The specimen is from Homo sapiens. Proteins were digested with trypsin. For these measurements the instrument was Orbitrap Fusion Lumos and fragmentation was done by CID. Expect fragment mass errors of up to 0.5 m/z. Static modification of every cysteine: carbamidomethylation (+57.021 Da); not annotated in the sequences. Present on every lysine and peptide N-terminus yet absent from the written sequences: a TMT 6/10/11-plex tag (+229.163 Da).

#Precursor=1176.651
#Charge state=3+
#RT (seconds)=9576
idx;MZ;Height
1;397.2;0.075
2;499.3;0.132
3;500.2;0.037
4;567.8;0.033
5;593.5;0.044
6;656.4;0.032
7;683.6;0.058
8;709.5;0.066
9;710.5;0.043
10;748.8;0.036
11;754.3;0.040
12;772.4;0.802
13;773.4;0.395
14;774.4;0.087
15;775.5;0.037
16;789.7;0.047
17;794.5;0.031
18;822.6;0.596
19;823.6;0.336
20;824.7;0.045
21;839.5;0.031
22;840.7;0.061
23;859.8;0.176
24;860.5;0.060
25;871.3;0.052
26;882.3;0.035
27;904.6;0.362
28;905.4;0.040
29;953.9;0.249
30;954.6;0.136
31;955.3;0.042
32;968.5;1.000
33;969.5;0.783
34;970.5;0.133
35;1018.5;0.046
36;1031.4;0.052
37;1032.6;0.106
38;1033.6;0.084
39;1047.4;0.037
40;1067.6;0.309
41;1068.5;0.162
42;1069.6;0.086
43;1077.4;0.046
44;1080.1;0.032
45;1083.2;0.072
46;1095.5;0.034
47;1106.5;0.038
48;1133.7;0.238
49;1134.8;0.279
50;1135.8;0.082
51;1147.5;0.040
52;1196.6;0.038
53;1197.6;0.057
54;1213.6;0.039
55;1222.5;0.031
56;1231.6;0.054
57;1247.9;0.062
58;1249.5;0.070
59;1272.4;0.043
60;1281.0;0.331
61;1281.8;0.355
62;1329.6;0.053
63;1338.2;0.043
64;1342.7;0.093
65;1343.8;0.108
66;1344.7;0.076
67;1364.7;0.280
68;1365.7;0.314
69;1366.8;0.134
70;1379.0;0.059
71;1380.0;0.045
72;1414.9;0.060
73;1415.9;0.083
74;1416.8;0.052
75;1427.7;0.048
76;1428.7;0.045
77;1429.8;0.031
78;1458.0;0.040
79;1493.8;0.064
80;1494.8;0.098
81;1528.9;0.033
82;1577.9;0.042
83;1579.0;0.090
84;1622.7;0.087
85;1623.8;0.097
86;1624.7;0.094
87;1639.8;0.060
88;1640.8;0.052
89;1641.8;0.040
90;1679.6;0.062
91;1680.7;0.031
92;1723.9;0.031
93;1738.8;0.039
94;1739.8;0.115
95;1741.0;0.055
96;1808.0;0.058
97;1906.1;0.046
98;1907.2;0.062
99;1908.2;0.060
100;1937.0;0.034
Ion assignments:
| m/z | ion |
|---|---|
| 968.5 | y(8) |
| 772.4 | y(6) |
| 969.5 | y(8) 13C |
| 822.6 | b(6) |
| 773.4 | y(6) 13C |
| 823.6 | b(6) 13C |
| 1281.0 | b(23)^2 |
| 1067.6 | y(9) |
| 1364.7 | y(12) |
| 953.9 | b(17)^2 |
| 1133.7 | b(9) |
| 859.8 | b(15)-H2O^2 |
| 1068.5 | y(9) 13C |
| 499.3 | b(3) |
| 1032.6 | b(8) |
| 1623.8 | y(14) 13C |
| 1622.7 | y(14) |
| 1033.6 | b(8) 13C |
| 709.5 | b(5) |
| 1493.8 | y(13) |
| 1907.2 | b(17) 13C |
| 1414.9 | b(12) |
| 1906.1 | b(17) |
| 1577.9 | b(13) |
| 754.3 | y(6)-H2O |
| 1196.6 | y(10) |
| 500.2 | b(3) 13C |
| 794.5 | a(6) |
Best match: LGVPLLPLTPAIYTGAVEEPAEVPVPEQGWR
Posterior probability: 0.99
Formula: C162[13C]4H260N37[15N]O46; Explained intensity: 56%; Bonds covered: 14 of 30; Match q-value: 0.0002; Protein match: Malonate--CoA ligase ACSF3, mitochondrial (ACSF3, Q4G176); Order not fixed by the main ion series: L1-V3, P4-L5, P7-L8, P10-I12, T14-V17, P20-A21, P24-V25, P26-R31